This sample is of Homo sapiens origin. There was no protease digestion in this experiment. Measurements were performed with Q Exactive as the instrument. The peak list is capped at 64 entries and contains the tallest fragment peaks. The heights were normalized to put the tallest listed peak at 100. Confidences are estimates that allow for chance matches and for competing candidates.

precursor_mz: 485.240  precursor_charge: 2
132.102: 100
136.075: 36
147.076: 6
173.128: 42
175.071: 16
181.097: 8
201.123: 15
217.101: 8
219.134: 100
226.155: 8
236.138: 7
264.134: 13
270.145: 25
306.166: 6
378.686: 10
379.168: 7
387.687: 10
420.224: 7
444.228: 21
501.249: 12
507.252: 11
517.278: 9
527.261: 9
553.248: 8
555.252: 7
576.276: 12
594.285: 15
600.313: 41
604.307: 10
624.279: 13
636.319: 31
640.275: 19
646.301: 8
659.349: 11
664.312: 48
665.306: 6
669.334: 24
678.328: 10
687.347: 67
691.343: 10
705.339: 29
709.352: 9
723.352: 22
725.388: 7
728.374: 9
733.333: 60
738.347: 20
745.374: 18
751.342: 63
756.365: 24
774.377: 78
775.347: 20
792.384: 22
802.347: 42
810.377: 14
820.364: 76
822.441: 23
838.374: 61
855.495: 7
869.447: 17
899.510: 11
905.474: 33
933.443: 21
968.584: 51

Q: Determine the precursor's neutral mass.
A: 968.465 Da, where the mass equals 2 times (m/z − 1.00728).

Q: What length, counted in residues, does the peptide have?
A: 9 residues in total.

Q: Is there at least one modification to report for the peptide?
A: Yes. Present: oxidation on M1.

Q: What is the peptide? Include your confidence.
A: M[Oxidation]PKAGYSSI - 0.99

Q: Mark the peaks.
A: y1 at 132.102; imm Y at 136.075; internal SS-CO at 147.076; internal SS at 175.071; b2-CH4SO at 181.097; y2-H2O at 201.123; a2 at 217.101; y2 at 219.134; internal PK at 226.155; y3 at 306.166; internal KAGY at 420.224; b4 at 444.228; b5 at 501.249; internal PKAGY at 517.278; b6-CH4SO at 600.313; internal PKAGYS at 604.307; a6 at 636.319; b6-H2O at 646.301; b6 at 664.312; b7-CH4SO at 687.347; a7 at 723.352; y7 at 725.388; b7-H2O at 733.333; b7 at 751.342; b8-CH4SO at 774.377; a8 at 810.377; b8-H2O at 820.364; y8 at 822.441; b8 at 838.374

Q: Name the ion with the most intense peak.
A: You are looking at y1 at m/z 132.102, which corresponds to the last residue (I), charge 1+.

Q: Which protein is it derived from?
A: Probable ATP-dependent RNA helicase DDX60-like (DDX60L, Q5H9U9), residues 21 to 29.

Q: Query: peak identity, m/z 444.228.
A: That peak, m/z 444.228, is b4: the first 4 residues (MPKA), charge 1+.